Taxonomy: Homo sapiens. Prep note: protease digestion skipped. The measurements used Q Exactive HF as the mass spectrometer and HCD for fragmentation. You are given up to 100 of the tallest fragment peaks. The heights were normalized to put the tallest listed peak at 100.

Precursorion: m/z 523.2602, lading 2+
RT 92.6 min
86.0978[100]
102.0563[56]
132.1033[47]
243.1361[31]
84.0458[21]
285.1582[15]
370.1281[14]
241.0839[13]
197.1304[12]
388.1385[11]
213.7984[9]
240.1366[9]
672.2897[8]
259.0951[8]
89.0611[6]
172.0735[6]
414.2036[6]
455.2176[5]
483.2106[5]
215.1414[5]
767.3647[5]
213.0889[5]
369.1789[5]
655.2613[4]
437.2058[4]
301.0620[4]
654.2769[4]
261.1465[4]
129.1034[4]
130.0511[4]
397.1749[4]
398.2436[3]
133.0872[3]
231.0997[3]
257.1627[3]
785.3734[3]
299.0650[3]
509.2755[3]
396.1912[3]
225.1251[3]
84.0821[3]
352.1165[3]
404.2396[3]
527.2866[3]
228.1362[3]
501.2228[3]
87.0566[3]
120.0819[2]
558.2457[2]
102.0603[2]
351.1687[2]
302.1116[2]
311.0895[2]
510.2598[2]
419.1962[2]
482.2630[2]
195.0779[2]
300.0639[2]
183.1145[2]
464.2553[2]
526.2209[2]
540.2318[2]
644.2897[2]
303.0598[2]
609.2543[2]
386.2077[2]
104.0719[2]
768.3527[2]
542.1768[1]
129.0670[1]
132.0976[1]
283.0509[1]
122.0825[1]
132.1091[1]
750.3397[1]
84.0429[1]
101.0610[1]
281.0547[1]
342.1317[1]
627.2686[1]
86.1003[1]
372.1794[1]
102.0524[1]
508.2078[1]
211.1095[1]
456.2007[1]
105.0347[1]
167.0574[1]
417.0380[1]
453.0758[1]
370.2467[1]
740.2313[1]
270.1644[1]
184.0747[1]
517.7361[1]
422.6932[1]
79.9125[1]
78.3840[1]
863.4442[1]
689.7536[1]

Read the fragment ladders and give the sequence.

The uncharged mass of the precursor at m/z 523.2602 (2+) is 1044.506 Da.

Beginning at a proton (1.007), read the b ions from the N-terminus:
b2 259.0951: +258.0878 = a gap consistent with E + E
b3 388.1385: +129.0434 = E
b4 501.2228: +113.0843 = L/I
b5 558.2457: +57.0229 = G
b6 672.2897: +114.0440 = N
b7 785.3734: +113.0837 = L/I
Difference between MH+ less water and the last b ion: 242.13 = a gap consistent with E + L/I, or K + N

These steps get as far as (258.0878 Da)ELGNL(242.13 Da), leaving the gaps open. Each L may be isoleucine.

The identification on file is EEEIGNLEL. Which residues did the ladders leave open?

258.0878: EE, 258.085 by calculation
242.13: EL, 242.127 by calculation
Its calculated mass is 1044.498 Da, and the precursor gives 1044.506.

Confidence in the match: very strong
Ion assignments: 86.0978 (L/I immonium); 102.0563 (a1); 132.1033 (y1); 243.1361 (y2-H2O); 84.0458 (E-H2O immonium); 285.1582 (int(IGN)); 370.1281 (b3-H2O); 241.0839 (b2-H2O); 388.1385 (b3); 672.2897 (b6); 259.0951 (b2); 172.0735 (int(GN)); 414.2036 (int(EIGN)); 483.2106 (b4-H2O); 767.3647 (b7-H2O); 655.2613 (b6-NH3); 654.2769 (b6-H2O); 261.1465 (y2); 398.2436 (int(IGNL)); 231.0997 (a2); 785.3734 (b7); 527.2866 (y5-H2O); 228.1362 (int(NL)); 501.2228 (b4); 87.0566 (N immonium); 558.2457 (b5); 540.2318 (b5-H2O); 644.2897 (a6); 768.3527 (b7-NH3); 372.1794 (int(EEI))